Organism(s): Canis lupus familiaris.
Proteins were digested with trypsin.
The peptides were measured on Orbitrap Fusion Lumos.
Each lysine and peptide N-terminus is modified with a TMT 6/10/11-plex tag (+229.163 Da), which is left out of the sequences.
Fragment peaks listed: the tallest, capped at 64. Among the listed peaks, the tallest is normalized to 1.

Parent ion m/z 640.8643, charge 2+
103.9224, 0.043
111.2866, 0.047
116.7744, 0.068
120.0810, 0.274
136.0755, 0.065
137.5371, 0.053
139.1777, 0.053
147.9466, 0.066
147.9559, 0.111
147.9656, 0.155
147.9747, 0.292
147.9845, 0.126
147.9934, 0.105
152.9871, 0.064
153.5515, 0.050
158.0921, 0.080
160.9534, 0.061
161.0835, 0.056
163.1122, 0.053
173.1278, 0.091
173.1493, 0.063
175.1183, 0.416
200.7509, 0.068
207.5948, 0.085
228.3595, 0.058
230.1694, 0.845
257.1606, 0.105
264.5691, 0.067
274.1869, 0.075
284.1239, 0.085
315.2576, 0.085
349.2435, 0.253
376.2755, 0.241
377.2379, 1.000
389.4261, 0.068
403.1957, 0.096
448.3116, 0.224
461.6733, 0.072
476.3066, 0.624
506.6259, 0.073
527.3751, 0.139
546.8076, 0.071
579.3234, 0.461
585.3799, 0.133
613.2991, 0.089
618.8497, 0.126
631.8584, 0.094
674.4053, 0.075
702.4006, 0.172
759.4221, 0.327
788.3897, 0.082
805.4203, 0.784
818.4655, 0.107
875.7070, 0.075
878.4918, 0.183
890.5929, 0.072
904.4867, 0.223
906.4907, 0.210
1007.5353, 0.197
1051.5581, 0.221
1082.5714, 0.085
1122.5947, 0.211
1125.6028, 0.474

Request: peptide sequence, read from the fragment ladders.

The precursor ion (m/z 640.8643, charge 2+) has a neutral mass of 1279.714 Da.

y series, read from the C-terminus, beginning at water plus a proton (19.018):
y1 175.1183: +156.1005 = R
y2 274.1869: +99.0686 = V
y 579.3234: +305.1365 = residues not identified by this step
y 805.4203: +226.0969 = possibly E + P (order not shown)
y 904.4867: +99.0664 = V
Subtract the last y ion from the whole peptide (MH+): 376.23 = F with the terminal +229.16

b-ion ladder, read starting at the N-terminus, from a single proton (1.007):
b1 377.2379: +376.2306 = F with the terminal +229.16
b2 476.3066: +99.0687 = V
b4 702.4006: +226.0940 = possibly E + P (order not shown)
b5 759.4221: +57.0215 = G
b6 906.4907: +147.0686 = F
b7 1007.5353: +101.0446 = T
Step from the last b ion to MH+ less water: 255.18 = possibly R + V (order not shown)

So far the sequence reads FV(226.0940 Da)GFTVR, with masses in place of the unread parts.

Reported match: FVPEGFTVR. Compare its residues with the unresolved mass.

Gap 226.0940 -> PE (226.095)
The whole peptide comes to 1279.713 Da, against 1279.714 measured.

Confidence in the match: 0.99
Peak labels: 175.1183 y(1), 274.1869 y(2), 579.3234 y(5), 805.4203 y(7), 904.4867 y(8), 377.2379 b(1), 476.3066 b(2), 702.4006 b(4), 759.4221 b(5), 906.4907 b(6), 1007.5353 b(7), 158.0921 y(1)-NH3, 257.1606 y(2)-NH3, 788.3897 y(7)-NH3, 349.2435 a(1), 448.3116 a(2), 674.4053 a(4), 878.4918 a(6), 631.8584 prec-H2O(2+), 284.1239 PEG internal, 120.0810 Imm-F, 230.1694 cleaved tag